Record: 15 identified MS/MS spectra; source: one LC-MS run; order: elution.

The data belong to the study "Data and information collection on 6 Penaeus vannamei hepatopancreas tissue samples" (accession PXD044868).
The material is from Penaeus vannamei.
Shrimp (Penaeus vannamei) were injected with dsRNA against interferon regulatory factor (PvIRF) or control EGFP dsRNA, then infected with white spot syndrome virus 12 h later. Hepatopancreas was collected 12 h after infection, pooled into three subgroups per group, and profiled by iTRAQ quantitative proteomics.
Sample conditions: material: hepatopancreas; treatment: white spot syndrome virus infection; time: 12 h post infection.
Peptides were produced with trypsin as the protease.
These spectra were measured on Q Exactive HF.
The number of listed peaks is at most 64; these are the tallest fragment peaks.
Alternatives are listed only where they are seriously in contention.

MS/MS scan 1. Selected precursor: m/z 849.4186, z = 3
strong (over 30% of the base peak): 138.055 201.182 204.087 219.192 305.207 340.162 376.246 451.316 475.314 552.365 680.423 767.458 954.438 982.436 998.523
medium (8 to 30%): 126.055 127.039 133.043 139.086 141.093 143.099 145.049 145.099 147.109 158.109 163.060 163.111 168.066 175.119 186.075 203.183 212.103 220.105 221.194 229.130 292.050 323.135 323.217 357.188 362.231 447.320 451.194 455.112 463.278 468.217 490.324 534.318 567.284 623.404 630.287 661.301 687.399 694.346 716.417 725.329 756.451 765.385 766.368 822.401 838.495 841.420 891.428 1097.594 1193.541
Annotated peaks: 133.043 is imm. C(cam), 340.162 is PNQ internal, 376.246 is b_1, 451.316 is y_1, 463.278 is b_2, 468.217 is PNQQ internal, 534.318 is b_3, 552.365 is y_2, 567.284 is PNQQV internal, 623.404 is y_3, 680.423 is y_4, 694.346 is b_4, 765.385 is b_5, 767.458 is y_5, 822.401 is b_6, 838.495 is y_6, 891.428 is y_14(2+), 954.438 is a_7, 982.436 is b_7, 998.523 is y_7, 1097.594 is y_8, 1193.541 is b_9
Match: [iTRAQ8plex]-ASAC[Carbamidomethyl]AGC[Carbamidomethyl]PNQQVC[Carbamidomethyl]ASGATK[iTRAQ8plex]
ID confidence: very high
Precursor mass error: +1.7 ppm; Bond coverage: 16 of 18; From protein: Cytosolic Fe-S cluster assembly factor NUBP1 homolog (C7M84_014450, A0A3R7LZH1); Taxon: Penaeus vannamei

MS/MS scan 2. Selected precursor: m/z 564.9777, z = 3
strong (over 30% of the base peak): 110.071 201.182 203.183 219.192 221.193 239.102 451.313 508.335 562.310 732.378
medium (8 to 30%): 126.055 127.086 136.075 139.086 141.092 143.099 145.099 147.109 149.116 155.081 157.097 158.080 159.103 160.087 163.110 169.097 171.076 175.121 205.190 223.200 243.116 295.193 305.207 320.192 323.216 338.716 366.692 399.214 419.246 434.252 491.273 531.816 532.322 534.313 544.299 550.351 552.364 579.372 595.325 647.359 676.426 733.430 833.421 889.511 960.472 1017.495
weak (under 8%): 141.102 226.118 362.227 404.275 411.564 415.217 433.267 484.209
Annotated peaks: 226.118 is GPA internal, 338.716 is y_4(2+), 434.252 is b_1, 451.313 is y_1, 491.273 is b_2, 508.335 is y_2, 534.313 is a_3, 544.299 is b_3-H2O, 562.310 is b_3, 579.372 is y_3, 676.426 is y_4, 732.378 is b_5, 960.472 is b_7, 1017.495 is b_8
Match: [iTRAQ8plex]-EGAP[Oxidation]GPMGPAGK[iTRAQ8plex]
ID confidence: high
Other contenders: [iTRAQ8plex]-EGAPGPM[Oxidation]GPAGK[iTRAQ8plex] (very low)
Positional isomers that this scan does not fully resolve.
Precursor mass error: -0.8 ppm; Bond coverage: 9 of 11; From protein: Collagen alpha-1(V) chain (C7M84_020993, A0A423SAL8); Taxon: Penaeus vannamei

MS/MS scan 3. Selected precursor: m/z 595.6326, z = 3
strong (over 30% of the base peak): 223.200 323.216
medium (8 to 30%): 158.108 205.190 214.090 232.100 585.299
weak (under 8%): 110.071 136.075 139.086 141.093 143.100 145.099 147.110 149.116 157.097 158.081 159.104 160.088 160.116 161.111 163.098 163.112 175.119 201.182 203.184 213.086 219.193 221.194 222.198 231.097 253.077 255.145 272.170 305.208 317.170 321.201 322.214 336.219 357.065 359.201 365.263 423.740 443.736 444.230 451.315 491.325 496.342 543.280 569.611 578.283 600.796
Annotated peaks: 136.075 is imm. Y, 175.119 is y_1, 255.145 is y_2-NH3, 272.170 is y_2, 305.208 is intact tag, 359.201 is y_3, 443.736 is b_4(2+), 543.280 is b_6(2+), 585.299 is y_5, 600.796 is b_7(2+)
Match: [iTRAQ8plex]-RFYDAQDPESPR
ID confidence: high
Precursor mass error: -2.0 ppm; Bond coverage: 6 of 11; From protein: Chlorophyllase (C7M84_001684, A0A423TT15); Taxon: Penaeus vannamei

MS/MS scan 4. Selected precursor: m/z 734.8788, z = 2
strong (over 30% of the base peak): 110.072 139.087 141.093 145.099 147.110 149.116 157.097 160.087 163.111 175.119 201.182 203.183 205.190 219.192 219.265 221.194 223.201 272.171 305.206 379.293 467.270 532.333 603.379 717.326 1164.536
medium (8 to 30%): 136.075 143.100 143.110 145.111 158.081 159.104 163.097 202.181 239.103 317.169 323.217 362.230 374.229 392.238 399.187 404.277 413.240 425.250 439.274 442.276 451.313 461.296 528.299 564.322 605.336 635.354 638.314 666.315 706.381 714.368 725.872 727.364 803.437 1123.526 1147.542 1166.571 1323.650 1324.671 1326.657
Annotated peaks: 136.075 is imm. Y, 175.119 is y_1, 392.238 is b_1, 425.250 is y_4-NH3, 442.276 is y_4, 605.336 is y_5, 638.314 is a_3, 666.315 is b_3, 706.381 is y_6, 725.872 is prec-H2O(2+), 803.437 is y_7
Match: [iTRAQ8plex]-SNC[Carbamidomethyl]PTYPLGR
ID confidence: high
Precursor mass error: -1.1 ppm; Bond coverage: 6 of 9; From protein: Pacifastin light chain (C7M84_012148, A0A423SZH0); Taxon: Penaeus vannamei

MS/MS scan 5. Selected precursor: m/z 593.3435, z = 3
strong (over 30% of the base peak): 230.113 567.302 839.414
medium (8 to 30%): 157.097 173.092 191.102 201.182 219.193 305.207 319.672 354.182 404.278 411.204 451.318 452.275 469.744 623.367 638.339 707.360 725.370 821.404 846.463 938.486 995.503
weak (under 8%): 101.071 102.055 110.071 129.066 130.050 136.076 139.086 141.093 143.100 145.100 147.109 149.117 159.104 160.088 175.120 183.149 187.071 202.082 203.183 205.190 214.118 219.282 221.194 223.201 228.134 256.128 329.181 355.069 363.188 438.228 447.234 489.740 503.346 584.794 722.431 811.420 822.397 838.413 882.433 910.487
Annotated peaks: 404.278 is b_1, 451.318 is y_1, 503.346 is b_2, 623.367 is y_3, 638.339 is y_9(2+), 722.431 is y_4, 846.463 is b_5
Match: [iTRAQ8plex]-VVNNDPIVGDK[iTRAQ8plex]
ID confidence: high
Precursor mass error: -6.1 ppm; Bond coverage: 6 of 10

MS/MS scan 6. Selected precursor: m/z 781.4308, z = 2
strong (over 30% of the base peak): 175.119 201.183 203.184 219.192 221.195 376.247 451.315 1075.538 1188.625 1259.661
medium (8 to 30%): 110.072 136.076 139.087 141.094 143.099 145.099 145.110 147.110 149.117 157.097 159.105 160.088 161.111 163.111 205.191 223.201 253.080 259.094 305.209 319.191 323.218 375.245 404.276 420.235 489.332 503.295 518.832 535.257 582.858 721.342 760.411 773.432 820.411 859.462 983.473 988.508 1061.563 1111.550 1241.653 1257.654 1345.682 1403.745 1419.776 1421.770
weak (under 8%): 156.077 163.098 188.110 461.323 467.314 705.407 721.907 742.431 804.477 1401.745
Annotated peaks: 136.076 is imm. Y, 305.209 is intact tag, 420.235 is b_1, 451.315 is y_1, 535.257 is b_2, 721.342 is b_3, 742.431 is y_3, 820.411 is b_4, 983.473 is b_5, 1111.550 is b_6
Match: [iTRAQ8plex]-DDWVYQK[iTRAQ8plex]
ID confidence: high
Precursor mass error: +4.7 ppm; Bond coverage: 6 of 6; From protein: VCBS repeat-containing protein (C7M84_000902, A0A423TV81); Taxon: Penaeus vannamei

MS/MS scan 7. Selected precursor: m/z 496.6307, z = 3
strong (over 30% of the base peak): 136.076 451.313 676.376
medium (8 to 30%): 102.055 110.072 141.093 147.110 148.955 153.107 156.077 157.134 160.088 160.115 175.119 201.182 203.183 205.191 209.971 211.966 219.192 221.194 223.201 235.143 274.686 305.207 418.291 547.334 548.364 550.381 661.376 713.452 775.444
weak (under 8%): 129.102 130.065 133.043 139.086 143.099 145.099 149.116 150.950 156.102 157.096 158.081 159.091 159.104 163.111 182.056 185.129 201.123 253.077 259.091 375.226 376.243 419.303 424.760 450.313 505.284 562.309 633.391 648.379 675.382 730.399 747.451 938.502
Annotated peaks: 102.055 is imm. E, 136.076 is imm. Y, 259.091 is EE internal, 305.207 is intact tag, 418.291 is b_1, 451.313 is y_1, 547.334 is b_2, 550.381 is y_2, 648.379 is a_3, 676.376 is b_3, 713.452 is y_3, 747.451 is a_4, 775.444 is b_4, 938.502 is b_5
Match: [iTRAQ8plex]-LEEVYVK[iTRAQ8plex]
ID confidence: high
Precursor mass error: -10.3 ppm; Bond coverage: 6 of 6; From protein: beta-N-acetylhexosaminidase (C7M84_017251, A0A423SKW6); Taxon: Penaeus vannamei

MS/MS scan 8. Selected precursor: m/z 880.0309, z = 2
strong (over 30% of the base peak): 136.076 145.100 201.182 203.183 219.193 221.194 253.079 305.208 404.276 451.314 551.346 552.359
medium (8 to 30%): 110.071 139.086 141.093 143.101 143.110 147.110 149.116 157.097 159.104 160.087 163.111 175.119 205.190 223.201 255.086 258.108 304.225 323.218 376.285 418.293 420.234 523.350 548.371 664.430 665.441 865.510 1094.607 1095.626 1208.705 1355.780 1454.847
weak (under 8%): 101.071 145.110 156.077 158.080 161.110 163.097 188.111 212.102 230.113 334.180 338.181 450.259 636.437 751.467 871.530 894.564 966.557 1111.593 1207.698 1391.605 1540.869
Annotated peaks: 101.071 is imm. Q, 376.285 is a_1, 404.276 is b_1, 451.314 is y_1, 523.350 is a_2, 551.346 is b_2, 552.359 is y_2, 636.437 is a_3, 664.430 is b_3, 665.441 is y_3, 751.467 is b_4, 865.510 is b_5, 871.530 is prec-NH3(2+), 894.564 is y_5, 966.557 is b_6, 1094.607 is b_7, 1095.626 is y_7, 1207.698 is b_8, 1208.705 is y_8, 1355.780 is y_9
Match: [iTRAQ8plex]-VFLSNTQITK[iTRAQ8plex]
ID confidence: very high
Precursor mass error: -1.6 ppm; Bond coverage: 9 of 9; From protein: Putative chondroadherin-like protein (C7M84_004348, A0A423TKQ5); Taxon: Penaeus vannamei

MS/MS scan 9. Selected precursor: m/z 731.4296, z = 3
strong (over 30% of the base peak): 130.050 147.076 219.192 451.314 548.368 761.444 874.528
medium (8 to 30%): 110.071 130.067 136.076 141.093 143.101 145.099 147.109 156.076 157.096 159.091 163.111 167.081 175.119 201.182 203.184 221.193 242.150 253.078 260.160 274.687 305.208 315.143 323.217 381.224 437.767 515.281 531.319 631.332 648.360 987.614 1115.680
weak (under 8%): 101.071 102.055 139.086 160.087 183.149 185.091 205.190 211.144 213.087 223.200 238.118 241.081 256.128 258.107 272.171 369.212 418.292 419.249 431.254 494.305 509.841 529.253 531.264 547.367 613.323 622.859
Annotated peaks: 101.071 is imm. Q, 102.055 is imm. E, 274.687 is y_2(2+), 369.212 is TGIP internal, 419.249 is b_1, 451.314 is y_1, 548.368 is y_2, 631.332 is b_3-NH3, 648.360 is b_3, 761.444 is b_4, 874.528 is b_5, 987.614 is b_6, 1115.680 is b_7
Match: [iTRAQ8plex]-NTQIILQEETGIPK[iTRAQ8plex]
ID confidence: very high
Precursor mass error: -0.2 ppm; Bond coverage: 8 of 13; From protein: methylmalonyl-CoA mutase (C7M84_024144, A0A423U1T5); Taxon: Penaeus vannamei

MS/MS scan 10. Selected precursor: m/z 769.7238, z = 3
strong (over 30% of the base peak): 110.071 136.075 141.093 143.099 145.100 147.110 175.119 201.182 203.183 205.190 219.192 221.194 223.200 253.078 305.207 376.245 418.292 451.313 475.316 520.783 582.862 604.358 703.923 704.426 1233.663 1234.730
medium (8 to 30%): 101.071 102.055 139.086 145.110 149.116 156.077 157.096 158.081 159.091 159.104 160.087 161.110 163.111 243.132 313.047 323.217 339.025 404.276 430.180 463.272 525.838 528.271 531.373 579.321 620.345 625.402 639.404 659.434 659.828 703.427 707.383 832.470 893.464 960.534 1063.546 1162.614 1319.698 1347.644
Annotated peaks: 101.071 is imm. Q, 102.055 is imm. E, 136.075 is imm. Y, 159.091 is imm. W, 175.119 is y_1, 376.245 is b_1, 475.316 is b_2, 579.321 is y_4, 604.358 is b_3, 703.427 is b_4, 707.383 is y_5, 832.470 is b_5, 893.464 is y_6, 960.534 is b_6, 1347.644 is y_10
Match: [iTRAQ8plex]-AVEVEQPDNQWQYQLR
ID confidence: very high
Precursor mass error: -4.4 ppm; Bond coverage: 10 of 15; From protein: Transcription initiation factor TFIID subunit 2 (C7M84_018641, A0A423SH08); Taxon: Penaeus vannamei

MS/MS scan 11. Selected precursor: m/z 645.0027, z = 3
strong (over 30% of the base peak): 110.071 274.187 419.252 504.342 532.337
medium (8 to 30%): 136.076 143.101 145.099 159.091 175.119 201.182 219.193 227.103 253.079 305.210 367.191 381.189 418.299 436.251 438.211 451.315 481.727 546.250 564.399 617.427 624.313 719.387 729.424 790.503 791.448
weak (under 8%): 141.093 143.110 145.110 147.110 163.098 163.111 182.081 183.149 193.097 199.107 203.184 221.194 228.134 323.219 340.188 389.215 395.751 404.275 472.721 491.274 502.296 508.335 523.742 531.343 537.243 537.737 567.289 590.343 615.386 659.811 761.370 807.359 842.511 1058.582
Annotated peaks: 110.071 is imm. H, 175.119 is y_1, 274.187 is y_2, 305.210 is intact tag, 381.189 is b_4(2+), 389.215 is y_3, 436.251 is b_1, 438.211 is b_5(2+), 472.721 is b_6-H2O(2+), 481.727 is b_6(2+), 502.296 is y_4, 537.243 is b_7-H2O(2+), 537.737 is b_7-NH3(2+), 546.250 is b_7(2+), 567.289 is b_2, 615.386 is y_5, 624.313 is b_3, 659.811 is b_9(2+), 729.424 is y_6, 761.370 is b_4, 842.511 is y_7, 1058.582 is y_9
Match: [iTRAQ8plex]-MMGHNSELNIIDVR
ID confidence: very high
Precursor mass error: -0.1 ppm; Bond coverage: 13 of 13

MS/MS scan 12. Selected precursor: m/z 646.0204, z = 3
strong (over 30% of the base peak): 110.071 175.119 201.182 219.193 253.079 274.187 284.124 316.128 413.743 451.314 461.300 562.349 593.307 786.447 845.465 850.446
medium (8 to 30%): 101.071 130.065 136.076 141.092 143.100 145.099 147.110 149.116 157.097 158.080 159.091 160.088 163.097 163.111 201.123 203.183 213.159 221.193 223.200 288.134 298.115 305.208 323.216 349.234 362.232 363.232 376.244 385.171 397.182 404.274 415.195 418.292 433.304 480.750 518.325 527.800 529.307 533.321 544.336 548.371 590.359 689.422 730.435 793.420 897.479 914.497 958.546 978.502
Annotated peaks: 101.071 is imm. Q, 175.119 is y_1, 284.124 is PAD internal, 362.232 is b_1, 385.171 is TPAD internal, 433.304 is a_2, 461.300 is b_2, 480.750 is y_9-H2O(2+), 529.307 is y_5-CH4SO, 544.336 is b_3-H2O, 562.349 is b_3, 593.307 is y_5, 730.435 is b_5, 786.447 is y_8-CH4SO, 793.420 is y_7, 845.465 is b_6, 850.446 is y_8, 914.497 is y_9-CH4SO, 958.546 is b_7, 978.502 is y_9
Match: [iTRAQ8plex]-GVTPADIQGSLGM[Oxidation]TLR
ID confidence: very high
Precursor mass error: -0.4 ppm; Bond coverage: 10 of 15

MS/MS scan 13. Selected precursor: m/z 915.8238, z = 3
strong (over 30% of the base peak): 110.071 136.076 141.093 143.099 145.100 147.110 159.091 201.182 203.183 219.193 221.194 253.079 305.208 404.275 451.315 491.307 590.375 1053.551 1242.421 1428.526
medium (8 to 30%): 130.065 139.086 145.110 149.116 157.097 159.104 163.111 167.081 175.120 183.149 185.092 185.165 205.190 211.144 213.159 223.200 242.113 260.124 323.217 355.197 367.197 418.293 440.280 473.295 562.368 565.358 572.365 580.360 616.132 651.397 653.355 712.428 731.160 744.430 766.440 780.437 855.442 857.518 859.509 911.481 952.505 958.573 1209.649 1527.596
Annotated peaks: 136.076 is imm. Y, 451.315 is y_1, 580.360 is y_2, 651.397 is y_3, 653.355 is b_3, 766.440 is b_4, 780.437 is y_4, 911.481 is y_5, 952.505 is b_6, 1053.551 is b_7, 1209.649 is y_9
Match: [iTRAQ8plex]-NYAIGETPSISVGGALMEAEK[iTRAQ8plex]
ID confidence: very high
Precursor mass error: -0.7 ppm; Bond coverage: 10 of 20; From protein: Laminin subunit alpha-1 (C7M84_018410, A0A3R7MLL1); Taxon: Penaeus vannamei

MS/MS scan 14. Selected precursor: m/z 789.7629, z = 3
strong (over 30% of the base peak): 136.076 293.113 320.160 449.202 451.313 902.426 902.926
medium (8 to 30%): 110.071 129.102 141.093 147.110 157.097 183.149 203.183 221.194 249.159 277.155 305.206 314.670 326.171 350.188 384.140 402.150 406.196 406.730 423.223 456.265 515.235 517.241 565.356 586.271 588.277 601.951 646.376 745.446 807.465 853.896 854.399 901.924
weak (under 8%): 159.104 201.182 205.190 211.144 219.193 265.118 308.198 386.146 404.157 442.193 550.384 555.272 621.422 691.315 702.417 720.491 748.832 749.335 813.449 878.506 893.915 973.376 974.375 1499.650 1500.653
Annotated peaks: 110.071 is imm. H, 314.670 is b_3(2+), 350.188 is b_4(2+), 406.730 is b_5(2+), 451.313 is y_1, 456.265 is b_6(2+)
Match: [iTRAQ8plex]-DAHAIVVLTDWDEFK[iTRAQ8plex]
ID confidence: high
Precursor mass error: -2.7 ppm; Bond coverage: 5 of 14; From protein: UDP-glucose 6-dehydrogenase (C7M84_014429, A0A423STI8); Taxon: Penaeus vannamei

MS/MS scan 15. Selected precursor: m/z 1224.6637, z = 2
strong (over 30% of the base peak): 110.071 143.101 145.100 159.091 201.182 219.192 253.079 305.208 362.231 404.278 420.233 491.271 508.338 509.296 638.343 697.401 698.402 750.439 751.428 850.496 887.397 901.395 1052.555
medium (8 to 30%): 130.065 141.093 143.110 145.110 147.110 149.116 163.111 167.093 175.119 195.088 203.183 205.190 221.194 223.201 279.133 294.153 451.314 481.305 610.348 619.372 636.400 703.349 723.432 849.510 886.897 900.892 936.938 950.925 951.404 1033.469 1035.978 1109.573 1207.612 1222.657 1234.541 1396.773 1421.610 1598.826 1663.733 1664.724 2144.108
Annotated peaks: 362.231 is b_1, 451.314 is y_1, 481.305 is a_2, 508.338 is y_2, 509.296 is b_2, 610.348 is a_3, 619.372 is y_3-NH3, 636.400 is y_3, 638.343 is b_3, 723.432 is a_4, 750.439 is y_4, 751.428 is b_4, 849.510 is y_5, 850.496 is b_5, 1052.555 is b_7, 1109.573 is b_8, 1222.657 is b_9, 1396.773 is y_10, 1598.826 is y_12
Match: [iTRAQ8plex]-GFELVSDGIFETVNQGK[iTRAQ8plex]
ID confidence: very high
Precursor mass error: -1.2 ppm; Bond coverage: 13 of 16; From protein: Cytochrome b-c1 complex subunit 9 (C7M84_010412, A0A423T4F2); Taxon: Penaeus vannamei